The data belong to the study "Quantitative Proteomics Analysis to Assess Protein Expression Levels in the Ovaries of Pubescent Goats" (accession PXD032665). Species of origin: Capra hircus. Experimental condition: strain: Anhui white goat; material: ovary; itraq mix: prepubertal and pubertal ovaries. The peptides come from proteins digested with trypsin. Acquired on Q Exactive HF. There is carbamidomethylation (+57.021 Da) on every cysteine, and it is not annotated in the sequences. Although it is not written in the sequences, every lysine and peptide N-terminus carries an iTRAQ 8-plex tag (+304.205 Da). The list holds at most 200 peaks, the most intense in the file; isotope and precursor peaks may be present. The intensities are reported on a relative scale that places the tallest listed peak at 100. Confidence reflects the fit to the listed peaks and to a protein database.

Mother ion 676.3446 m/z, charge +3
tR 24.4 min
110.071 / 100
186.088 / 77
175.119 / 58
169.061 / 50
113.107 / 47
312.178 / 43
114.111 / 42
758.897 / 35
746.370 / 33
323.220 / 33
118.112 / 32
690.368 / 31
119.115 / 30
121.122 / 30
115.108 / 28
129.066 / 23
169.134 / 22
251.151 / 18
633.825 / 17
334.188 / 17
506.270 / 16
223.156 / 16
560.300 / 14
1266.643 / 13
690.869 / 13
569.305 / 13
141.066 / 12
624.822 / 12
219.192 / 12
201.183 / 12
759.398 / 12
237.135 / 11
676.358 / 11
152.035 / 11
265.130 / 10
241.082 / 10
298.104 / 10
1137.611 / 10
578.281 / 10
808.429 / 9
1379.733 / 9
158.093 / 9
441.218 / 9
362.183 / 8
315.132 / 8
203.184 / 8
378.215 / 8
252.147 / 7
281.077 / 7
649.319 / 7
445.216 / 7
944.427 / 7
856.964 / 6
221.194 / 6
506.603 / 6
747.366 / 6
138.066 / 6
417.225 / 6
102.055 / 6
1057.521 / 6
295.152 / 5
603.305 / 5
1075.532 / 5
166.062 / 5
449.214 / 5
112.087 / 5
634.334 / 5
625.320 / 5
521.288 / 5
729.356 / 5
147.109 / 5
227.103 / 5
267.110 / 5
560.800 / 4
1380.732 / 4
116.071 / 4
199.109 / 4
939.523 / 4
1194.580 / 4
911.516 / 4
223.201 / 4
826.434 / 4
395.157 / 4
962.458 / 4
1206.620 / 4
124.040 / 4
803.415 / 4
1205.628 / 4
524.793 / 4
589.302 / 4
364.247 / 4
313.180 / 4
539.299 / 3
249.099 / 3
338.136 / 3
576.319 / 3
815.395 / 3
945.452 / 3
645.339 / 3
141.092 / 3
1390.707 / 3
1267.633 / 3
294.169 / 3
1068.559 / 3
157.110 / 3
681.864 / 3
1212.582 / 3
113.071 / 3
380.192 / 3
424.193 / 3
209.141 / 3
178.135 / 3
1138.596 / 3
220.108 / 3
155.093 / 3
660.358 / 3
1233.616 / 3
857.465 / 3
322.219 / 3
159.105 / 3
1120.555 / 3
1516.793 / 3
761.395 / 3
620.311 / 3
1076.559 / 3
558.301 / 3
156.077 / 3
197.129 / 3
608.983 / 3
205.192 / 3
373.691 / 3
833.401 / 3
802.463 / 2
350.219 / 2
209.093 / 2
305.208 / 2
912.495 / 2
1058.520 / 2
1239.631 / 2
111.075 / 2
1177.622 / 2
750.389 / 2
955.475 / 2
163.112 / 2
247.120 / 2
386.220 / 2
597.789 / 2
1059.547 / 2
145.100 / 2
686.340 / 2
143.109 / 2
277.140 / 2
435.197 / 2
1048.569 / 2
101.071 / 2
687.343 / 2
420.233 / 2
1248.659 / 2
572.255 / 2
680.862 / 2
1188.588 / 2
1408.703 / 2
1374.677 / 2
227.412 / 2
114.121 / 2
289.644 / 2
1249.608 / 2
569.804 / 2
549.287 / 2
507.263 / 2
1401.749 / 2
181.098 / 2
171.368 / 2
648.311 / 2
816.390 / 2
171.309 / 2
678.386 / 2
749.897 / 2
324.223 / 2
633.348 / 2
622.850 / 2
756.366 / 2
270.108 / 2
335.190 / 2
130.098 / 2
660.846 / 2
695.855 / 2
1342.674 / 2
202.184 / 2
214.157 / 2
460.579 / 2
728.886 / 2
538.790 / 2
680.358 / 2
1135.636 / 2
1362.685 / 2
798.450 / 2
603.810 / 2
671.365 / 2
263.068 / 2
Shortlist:
* GQEPVHLESPAHEHR, probability 0.99
Modifications: only the fixed ones
Calculated mass: 2026.0287 Da
Precursor error: -8.3 ppm
Matched intensity: 40%
Bond coverage: 10 of 14
Neutral mass: 2026.012 Da
Termini: one end was not made by the enzyme
Interpreted peaks:
m/z 101.071: immonium Q
m/z 102.055: immonium E
m/z 110.071: immonium H
m/z 111.075: immonium H M+1
m/z 112.087: immonium R-NH3
m/z 113.107: reporter
m/z 114.111: reporter
m/z 114.121: reporter
m/z 115.108: reporter
m/z 118.112: reporter
m/z 119.115: reporter
m/z 121.122: reporter
m/z 157.110: y1-H2O
m/z 158.093: y1-NH3
m/z 175.119: y1
m/z 289.644: y4^2
m/z 294.169: y2-H2O
m/z 295.152: y2-NH3
m/z 312.178: y2
m/z 313.180: y2 M+1
m/z 334.188: int PVH
m/z 335.190: int PVH M+1
m/z 350.219: int VHL
m/z 362.183: int HLE-H2O
m/z 373.691: y6^2
m/z 380.192: int HLE
m/z 424.193: y3-NH3
m/z 435.197: int PAHE
m/z 441.218: y3
m/z 524.793: b7-NH3^2
m/z 572.255: int PAHEH
m/z 576.319: int PVHLE
m/z 578.281: y4
m/z 597.789: y10-H2O^2
m/z 649.319: y5
m/z 680.862: b10-H2O^2
m/z 695.855: y12-H2O^2
m/z 746.370: y6
m/z 815.395: y7-H2O
m/z 833.401: y7
m/z 944.427: y8-H2O
m/z 1048.569: b7-NH3
m/z 1057.521: y9-H2O
m/z 1058.520: y9-H2O M+1
m/z 1075.532: y9
m/z 1177.622: b8-NH3
m/z 1194.580: y10-H2O
m/z 1212.582: y10
m/z 1390.707: y12-H2O
m/z 1408.703: y12